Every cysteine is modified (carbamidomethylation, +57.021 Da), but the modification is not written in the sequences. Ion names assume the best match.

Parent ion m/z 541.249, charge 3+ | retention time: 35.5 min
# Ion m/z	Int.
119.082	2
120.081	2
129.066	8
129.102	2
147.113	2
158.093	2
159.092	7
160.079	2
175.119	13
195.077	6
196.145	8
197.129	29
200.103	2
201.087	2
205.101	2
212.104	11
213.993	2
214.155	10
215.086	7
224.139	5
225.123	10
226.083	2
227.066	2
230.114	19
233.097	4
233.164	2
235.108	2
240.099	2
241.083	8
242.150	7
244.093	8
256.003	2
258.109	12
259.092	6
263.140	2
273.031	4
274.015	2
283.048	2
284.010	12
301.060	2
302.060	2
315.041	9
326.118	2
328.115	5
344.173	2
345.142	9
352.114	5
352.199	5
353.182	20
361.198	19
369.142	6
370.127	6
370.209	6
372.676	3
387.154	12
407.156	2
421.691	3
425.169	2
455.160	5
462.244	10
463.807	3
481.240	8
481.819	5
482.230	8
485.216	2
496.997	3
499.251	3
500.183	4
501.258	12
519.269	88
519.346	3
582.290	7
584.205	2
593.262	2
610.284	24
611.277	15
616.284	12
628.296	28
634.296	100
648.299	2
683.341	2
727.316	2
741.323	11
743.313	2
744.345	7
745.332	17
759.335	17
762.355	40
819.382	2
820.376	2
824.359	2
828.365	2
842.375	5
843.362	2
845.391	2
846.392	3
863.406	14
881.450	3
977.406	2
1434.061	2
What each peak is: y1 175.119, y2 361.198, y3 462.244, y4 519.269, y5 634.296, y6 762.355, y7 863.406, b2 242.150, b3 370.209, b4 499.251, b5 628.296, b6 759.335, y1-NH3 158.093, y2-NH3 344.173, y4-H2O 501.258, y5-H2O 616.284, y6-H2O 744.345, y6-NH3 745.332, y6-H2O^2+ 372.676, y7-H2O 845.391, b2-H2O 224.139, b2-NH3 225.123, b3-H2O 352.199, b3-NH3 353.182, b4-H2O 481.240, b4-NH3 482.230, b5-H2O 610.284, b6-H2O 741.323, b7-H2O 842.375, b7-NH3 843.362, a2 214.155, internal MT-CO 205.101, internal TQ-H2O 212.104, internal MT-H2O 215.086, internal TQ 230.114, internal MT 233.097, internal QE-H2O 240.099, internal EE-H2O 241.083, internal QD 244.093, internal QE 258.109, internal EE 259.092, internal TQD 345.142, internal QEE-H2O 369.142, internal QEE 387.154, immonium W 159.092
Putative peptide: QIQEEMTQDGTWR (very high, 99%)
Calculated mass: 1620.7202 Da
Explained intensity: 75%
Cleavages seen: 11 of 12
Protein match: Cell division cycle-associated protein 4 (CDCA4, Q9BXL8)
Species: Homo sapiens
Precursor neutral mass: 1620.725 Da
Residues whose order the peaks leave open: Q1-I2

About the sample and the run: Biological source: Homo sapiens. Digested with trypsin. Fragmented using HCD.